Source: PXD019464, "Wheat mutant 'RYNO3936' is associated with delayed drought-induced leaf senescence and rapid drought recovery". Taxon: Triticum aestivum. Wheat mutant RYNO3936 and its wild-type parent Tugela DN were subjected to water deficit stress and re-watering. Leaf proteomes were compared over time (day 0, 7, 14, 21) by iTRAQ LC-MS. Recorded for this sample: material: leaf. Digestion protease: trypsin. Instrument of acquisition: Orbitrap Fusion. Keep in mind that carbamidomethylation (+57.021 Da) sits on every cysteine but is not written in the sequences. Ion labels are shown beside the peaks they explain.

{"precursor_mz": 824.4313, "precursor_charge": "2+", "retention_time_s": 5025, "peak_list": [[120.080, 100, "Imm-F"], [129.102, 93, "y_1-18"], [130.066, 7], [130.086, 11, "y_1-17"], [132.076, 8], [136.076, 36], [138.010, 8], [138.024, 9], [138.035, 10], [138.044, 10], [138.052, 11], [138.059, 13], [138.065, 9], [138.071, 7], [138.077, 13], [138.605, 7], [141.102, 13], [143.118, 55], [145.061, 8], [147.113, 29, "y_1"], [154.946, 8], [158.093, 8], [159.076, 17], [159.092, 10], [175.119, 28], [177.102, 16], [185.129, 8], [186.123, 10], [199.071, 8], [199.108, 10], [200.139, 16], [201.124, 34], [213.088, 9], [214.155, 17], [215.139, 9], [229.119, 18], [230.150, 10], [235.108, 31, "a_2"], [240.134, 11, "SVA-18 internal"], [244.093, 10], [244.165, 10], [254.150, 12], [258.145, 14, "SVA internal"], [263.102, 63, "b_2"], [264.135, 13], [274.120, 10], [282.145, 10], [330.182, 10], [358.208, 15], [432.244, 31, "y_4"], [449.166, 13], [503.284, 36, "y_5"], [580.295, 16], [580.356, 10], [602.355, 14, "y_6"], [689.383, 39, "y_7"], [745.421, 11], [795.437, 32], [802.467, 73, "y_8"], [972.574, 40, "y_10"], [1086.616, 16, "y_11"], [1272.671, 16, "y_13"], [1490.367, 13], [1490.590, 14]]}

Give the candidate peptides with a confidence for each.
FDIDANGILSVAAVDK
Posterior probability: 99%

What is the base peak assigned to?
Assignment for m/z 120.080: Imm-F, i.e. the immonium ion of phenylalanine.

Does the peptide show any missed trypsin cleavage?
No missed sites.